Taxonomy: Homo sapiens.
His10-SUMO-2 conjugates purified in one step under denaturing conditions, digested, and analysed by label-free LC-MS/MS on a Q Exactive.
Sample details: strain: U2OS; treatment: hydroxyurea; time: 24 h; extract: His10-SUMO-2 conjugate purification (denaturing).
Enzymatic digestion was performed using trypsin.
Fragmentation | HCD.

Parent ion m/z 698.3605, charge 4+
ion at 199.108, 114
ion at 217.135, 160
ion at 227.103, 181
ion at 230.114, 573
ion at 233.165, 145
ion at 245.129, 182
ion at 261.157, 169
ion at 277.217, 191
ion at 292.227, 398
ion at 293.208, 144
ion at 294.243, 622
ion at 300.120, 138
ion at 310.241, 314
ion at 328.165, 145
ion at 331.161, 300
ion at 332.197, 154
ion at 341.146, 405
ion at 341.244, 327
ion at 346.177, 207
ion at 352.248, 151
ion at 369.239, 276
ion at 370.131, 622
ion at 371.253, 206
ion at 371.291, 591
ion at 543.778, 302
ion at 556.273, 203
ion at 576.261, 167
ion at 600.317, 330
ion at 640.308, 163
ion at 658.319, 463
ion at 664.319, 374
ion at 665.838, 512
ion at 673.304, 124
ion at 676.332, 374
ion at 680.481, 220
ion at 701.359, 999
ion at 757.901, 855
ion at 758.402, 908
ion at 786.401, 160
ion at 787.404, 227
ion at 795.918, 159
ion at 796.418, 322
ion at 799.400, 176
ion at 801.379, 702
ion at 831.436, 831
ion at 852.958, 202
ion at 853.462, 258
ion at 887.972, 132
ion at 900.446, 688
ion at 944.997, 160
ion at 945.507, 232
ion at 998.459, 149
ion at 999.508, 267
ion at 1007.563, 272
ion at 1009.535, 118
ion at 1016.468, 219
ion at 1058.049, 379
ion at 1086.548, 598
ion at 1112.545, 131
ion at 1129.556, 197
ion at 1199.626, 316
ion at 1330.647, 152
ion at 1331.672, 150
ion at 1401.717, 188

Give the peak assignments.
664.319 (y5), 801.379 (y6 +H), 900.446 (y7 +V), 999.508 (y8 +V), 1086.548 (y9 +S), 543.778 (y9 2+), 1199.626 (y10 +L), 600.317 (y10 2+), 665.838 (y11 2+ +M), 1401.717 (y12 +A), 701.359 (y12 2+), 757.901 (y13 2+ +L), 831.436 (y14 2+ +F), 887.972 (y15 2+ +L), 944.997 (y16 2+ +N), 1058.049 (y18 2+ +PE), 230.114 (b2 +TQ), 331.161 (b3 +T), 676.332 (b6 +PFT), 1016.468 (b9 +PEN), 1129.556 (b10 +L), 658.319 (b6-H2O), 998.459 (b9-H2O), 199.108 (internal TP), 217.135 (internal PF-CO), 227.103 (internal PE), 245.129 (internal PF), 328.165 (internal TPF-H2O), 332.197 (internal FLA), 341.146 (internal PEN), 346.177 (internal TPF), 758.402 (y13 2+ M+1), 945.507 (y16 2+ M+1)

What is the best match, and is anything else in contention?
TQTPFTPENLFLAMLSVVHC(+57.02)NSRK
Confidence: confident, 99%

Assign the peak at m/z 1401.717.
The ion at m/z 1401.717 is y12, corresponding to the last 12 residues (AMLSVVHCNSRK), charge 1+.

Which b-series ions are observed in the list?
b2, b3, b6, b9 and b10.

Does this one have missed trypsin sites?
The number of missed sites is 1: after R23.